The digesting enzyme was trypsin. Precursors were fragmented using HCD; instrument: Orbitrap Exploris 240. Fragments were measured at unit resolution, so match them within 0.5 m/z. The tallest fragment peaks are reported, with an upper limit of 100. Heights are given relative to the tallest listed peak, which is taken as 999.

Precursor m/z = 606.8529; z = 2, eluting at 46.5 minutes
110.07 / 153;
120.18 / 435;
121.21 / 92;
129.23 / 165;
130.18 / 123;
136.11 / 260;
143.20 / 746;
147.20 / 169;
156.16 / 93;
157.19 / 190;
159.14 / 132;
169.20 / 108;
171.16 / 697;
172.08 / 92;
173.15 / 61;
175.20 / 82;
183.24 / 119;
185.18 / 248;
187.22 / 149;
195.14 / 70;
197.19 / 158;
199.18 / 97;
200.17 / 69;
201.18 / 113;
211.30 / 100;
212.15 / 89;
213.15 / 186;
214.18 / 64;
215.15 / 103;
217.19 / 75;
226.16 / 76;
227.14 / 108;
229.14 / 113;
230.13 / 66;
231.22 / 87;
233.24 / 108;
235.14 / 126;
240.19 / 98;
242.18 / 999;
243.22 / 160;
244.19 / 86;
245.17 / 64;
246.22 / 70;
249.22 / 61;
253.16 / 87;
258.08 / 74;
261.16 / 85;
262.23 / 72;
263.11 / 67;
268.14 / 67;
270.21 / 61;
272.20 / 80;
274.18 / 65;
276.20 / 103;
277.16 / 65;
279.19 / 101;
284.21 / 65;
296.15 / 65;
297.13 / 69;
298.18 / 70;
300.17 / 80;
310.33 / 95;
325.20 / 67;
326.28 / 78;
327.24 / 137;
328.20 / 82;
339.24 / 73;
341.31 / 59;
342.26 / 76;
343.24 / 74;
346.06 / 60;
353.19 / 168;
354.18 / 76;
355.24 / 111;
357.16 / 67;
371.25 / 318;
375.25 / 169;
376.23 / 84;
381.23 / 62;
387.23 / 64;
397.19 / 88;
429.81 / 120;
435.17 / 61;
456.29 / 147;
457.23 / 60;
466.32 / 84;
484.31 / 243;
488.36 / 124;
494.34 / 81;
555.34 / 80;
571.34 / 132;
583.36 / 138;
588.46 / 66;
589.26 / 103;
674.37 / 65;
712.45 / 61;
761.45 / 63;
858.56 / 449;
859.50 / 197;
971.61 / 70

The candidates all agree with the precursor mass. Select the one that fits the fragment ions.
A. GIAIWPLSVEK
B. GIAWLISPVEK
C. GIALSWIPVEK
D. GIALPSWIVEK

D (GIALPSWIVEK). Counting the matched b and y ions gives 9 for A, 6 for B, 9 for C and 13 for D.

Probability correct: 0.99
Explained peaks:
- 242.18: b3
- 143.20: a2
- 171.16: b2
- 858.56: y7
- 859.50: y7 isotope
- 147.20: y1
- 375.25: y3
- 129.23: y1-H2O
- 327.24: a4
- 159.14: imm. W
- 488.36: y4
- 429.81: y7++
- 355.24: b4
- 276.20: y2
- 971.61: y8
- 357.16: y3-H2O
- 674.37: y5
- 761.45: y6
- 381.23: y6++